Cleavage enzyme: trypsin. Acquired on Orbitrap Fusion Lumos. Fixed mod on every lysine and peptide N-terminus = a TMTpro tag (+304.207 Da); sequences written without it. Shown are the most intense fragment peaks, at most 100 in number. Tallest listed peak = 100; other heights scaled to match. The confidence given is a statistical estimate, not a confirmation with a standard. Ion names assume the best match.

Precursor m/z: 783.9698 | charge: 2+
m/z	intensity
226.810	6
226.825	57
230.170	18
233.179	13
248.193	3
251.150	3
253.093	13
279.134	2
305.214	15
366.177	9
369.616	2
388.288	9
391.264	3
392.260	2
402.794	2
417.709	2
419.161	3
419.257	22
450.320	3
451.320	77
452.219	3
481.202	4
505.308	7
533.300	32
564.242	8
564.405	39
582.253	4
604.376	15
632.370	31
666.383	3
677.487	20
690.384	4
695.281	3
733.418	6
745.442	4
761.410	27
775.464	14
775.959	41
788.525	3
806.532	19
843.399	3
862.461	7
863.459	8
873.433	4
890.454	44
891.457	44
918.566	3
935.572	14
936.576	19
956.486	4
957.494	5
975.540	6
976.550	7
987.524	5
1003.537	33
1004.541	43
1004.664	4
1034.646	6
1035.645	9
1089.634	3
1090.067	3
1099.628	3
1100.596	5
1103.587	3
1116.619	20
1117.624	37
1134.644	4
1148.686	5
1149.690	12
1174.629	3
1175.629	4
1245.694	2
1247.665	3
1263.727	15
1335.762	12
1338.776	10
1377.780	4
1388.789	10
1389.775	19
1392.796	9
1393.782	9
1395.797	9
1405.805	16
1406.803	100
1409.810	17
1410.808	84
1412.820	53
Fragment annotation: 451.320 is y1 +K; 564.405 is y2 +L; 677.487 is y3 +L; 806.532 is y4 +E; 935.572 is y5 +E; 1034.646 is y6 +V; 1148.686 is y7 +N; 419.257 is b1 +N; 533.300 is b2 +N; 632.370 is b3 +V; 761.410 is b4 +E; 890.454 is b5 +E; 1003.537 is b6 +L; 1116.619 is b7 +L; 788.525 is y4-H2O; 873.433 is b5-NH3; 391.264 is a1; 505.308 is a2; 604.376 is a3; 733.418 is a4; 862.461 is a5; 975.540 is a6; 775.464 is precursor-NH3^2; 305.214 is whole tag; 891.457 is b5 isotope; 976.550 is a6 isotope
Interpretation: NNVEELLK (0.80); else NNVEELIK (0.20)
Mass alone cannot separate the I and L versions.
Measured neutral mass: 1565.925 Da